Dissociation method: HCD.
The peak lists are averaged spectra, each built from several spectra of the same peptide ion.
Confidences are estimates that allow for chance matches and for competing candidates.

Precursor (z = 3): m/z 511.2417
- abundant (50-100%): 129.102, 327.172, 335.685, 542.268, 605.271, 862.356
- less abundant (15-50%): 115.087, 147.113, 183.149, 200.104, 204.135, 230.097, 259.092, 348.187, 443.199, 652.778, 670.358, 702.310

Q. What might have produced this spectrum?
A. KVGRNDPC[+57.0215]PC[+57.0215]GSGK
ID confidence: 0.99
Not ruled out: -

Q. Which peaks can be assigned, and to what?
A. 147.11 (y(1)); 204.14 (y(2)); 348.19 (y(4)); 605.27 (y(6)); 862.36 (y(8)); 652.78 (y(12)++); 702.31 (y(13)++); 670.36 (b(6)); 335.69 (b(6)++); 129.10 (y(1)-H2O); 327.17 (b(6)-NH3++); 443.20 (internal GRND)

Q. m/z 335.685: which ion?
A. The ion at m/z 335.685 is b(6)++, corresponding to the first 6 residues (KVGRND), charge 2+.

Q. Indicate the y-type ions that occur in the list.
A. y1, y2, y4, y6, y8, y12 and y13.

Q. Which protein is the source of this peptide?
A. Protein translocase subunit SecA (secA, P10408), residues 878 to 891.

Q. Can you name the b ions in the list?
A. b6.